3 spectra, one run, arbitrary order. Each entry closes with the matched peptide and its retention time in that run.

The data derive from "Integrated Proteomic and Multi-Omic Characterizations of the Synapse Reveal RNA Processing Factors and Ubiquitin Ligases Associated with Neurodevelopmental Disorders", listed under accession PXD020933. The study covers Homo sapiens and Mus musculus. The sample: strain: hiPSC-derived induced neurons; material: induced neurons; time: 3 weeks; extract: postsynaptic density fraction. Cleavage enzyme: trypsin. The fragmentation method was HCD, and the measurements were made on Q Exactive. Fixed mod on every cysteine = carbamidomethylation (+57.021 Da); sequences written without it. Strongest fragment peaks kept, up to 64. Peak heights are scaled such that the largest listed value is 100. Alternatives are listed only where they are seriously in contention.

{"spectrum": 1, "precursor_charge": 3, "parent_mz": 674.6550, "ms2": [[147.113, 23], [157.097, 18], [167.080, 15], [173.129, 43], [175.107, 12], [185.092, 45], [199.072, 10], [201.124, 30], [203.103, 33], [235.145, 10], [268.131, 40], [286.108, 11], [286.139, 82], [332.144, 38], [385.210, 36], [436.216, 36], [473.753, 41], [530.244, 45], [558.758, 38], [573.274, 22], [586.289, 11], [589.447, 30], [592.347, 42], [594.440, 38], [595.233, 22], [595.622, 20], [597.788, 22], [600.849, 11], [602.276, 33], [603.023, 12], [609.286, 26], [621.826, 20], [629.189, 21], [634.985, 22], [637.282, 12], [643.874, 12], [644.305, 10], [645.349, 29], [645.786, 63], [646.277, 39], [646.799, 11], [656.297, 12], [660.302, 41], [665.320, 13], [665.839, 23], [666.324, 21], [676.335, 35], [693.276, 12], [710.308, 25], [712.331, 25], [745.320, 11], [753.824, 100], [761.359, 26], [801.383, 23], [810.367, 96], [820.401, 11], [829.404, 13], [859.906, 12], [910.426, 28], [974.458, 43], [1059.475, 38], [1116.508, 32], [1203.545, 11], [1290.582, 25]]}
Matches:
* TTTVLSESSGPSNTSHSSSR (confidence 0.99)
Assigned peaks:
mz,ion
436.216,y4
573.274,y5
660.302,y6
761.359,y7
1059.475,y10
530.244,y10++
1116.508,y11
558.758,y11++
1203.545,y12
602.276,y12++
1290.582,y13
645.786,y13++
710.308,y14++
753.824,y15++
810.367,y16++
859.906,y17++
910.426,y18++
203.103,b2
637.282,y13-NH3++
745.320,y15-NH3++
185.092,b2-H2O
286.139,b3-H2O
385.210,b4-H2O
801.383,b8-H2O
175.107,a2
173.129,internal TV-CO
201.124,internal TV
Recorded at 21.1 min

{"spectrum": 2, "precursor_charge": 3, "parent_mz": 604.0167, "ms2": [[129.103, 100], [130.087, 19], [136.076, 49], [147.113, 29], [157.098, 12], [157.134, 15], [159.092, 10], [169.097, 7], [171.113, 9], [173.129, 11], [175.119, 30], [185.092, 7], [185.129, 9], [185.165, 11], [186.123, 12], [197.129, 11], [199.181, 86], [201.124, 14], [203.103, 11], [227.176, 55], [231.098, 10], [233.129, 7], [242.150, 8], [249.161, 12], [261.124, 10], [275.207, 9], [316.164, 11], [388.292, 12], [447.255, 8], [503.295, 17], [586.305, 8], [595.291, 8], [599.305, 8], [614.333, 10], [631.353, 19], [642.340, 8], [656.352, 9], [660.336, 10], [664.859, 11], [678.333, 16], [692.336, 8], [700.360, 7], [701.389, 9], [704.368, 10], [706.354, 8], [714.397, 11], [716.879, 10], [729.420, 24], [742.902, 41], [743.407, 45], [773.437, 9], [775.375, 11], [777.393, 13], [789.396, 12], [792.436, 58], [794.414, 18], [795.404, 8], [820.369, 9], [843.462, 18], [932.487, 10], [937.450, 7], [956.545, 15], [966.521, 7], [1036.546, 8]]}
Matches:
* LLVGVDEKLNPEDIKK (confidence 0.99)
Assigned peaks:
mz,ion
147.113,y1
275.207,y2
388.292,y3
729.420,y6
843.462,y7
956.545,y8
664.859,y11++
714.397,y12++
742.902,y13++
792.436,y14++
227.176,b2
129.103,y1-H2O
130.087,y1-NH3
656.352,y11-NH3++
199.181,a2
743.407,y13++ isotope
Recorded at 48.1 min

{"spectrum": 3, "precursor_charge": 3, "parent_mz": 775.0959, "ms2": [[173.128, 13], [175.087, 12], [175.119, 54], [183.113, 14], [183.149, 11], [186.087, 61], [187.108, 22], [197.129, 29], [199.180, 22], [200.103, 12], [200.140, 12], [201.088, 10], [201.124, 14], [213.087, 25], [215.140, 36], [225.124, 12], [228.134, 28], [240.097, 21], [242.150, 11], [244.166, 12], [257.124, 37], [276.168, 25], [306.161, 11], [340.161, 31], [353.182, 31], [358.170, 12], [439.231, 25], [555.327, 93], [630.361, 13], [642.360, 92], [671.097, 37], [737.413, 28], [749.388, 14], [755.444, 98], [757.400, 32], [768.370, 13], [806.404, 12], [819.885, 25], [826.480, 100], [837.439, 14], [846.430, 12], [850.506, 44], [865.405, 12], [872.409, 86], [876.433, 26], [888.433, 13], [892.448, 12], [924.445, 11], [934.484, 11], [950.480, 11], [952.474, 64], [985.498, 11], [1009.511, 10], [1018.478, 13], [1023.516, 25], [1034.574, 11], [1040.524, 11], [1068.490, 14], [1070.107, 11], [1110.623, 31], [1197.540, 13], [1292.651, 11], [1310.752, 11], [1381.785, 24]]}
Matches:
* NAATVDELKASIGNIALSPSPVR (confidence 0.99)
Assigned peaks:
mz,ion
175.119,y1
555.327,y5
642.360,y6
755.444,y7
826.480,y8
1110.623,y11
1310.752,y13
1381.785,y14
186.087,b2
257.124,b3
358.170,b4
240.097,b3-NH3
340.161,b4-H2O
439.231,b5-H2O
173.128,internal TV-CO
183.113,internal TV-H2O
197.129,internal PV
200.140,internal KA
201.124,internal TV
228.134,internal NI
Recorded at 72.2 min